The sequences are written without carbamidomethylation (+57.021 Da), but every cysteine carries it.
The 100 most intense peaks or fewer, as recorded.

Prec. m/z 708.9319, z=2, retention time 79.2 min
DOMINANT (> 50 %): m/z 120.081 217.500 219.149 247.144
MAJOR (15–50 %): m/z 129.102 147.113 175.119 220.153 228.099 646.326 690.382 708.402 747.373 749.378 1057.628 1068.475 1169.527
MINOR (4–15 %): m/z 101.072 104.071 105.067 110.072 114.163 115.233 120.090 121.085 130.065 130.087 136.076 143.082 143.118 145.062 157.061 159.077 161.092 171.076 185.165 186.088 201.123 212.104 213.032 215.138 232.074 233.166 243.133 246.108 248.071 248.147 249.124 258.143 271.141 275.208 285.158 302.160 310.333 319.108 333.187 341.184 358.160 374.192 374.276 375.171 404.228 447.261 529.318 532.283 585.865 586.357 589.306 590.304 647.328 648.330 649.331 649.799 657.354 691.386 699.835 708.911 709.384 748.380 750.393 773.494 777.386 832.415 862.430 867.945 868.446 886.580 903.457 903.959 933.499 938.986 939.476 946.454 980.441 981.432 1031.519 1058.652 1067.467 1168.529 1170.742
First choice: VFIGNLNTALVKK, probability 80% or VFIGNLNTAIVKK, probability 15%
Precursor neutral mass: 1415.849 Da
Peak identities for the leading candidate: 120.081 = F immonium; 121.085 = F immonium M+1; 129.102 = y1-H2O+; 130.087 = y1-NH3+; 147.113 = y1+; 219.149 = a2+; 220.153 = a2+ M+1; 247.144 = b2+; 248.147 = b2+ M+1; 275.208 = y2+; 285.158 = int(IGN); 374.276 = y3+; 529.318 = y10++; 585.865 = y11++; 773.494 = y7+; 886.580 = y8+; 1057.628 = y10+; 1170.742 = y11+

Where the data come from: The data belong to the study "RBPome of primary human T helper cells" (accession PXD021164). Origin (species): Homo sapiens. Sample details: material: CD4+ T helper cells (TH0 culture); treatment: UV crosslinking; extract: oligo-dT RNA interactome capture eluate, RNase treated. The enzyme used for digestion was trypsin. Instrument used: Q Exactive HF. Fragmentation used: HCD.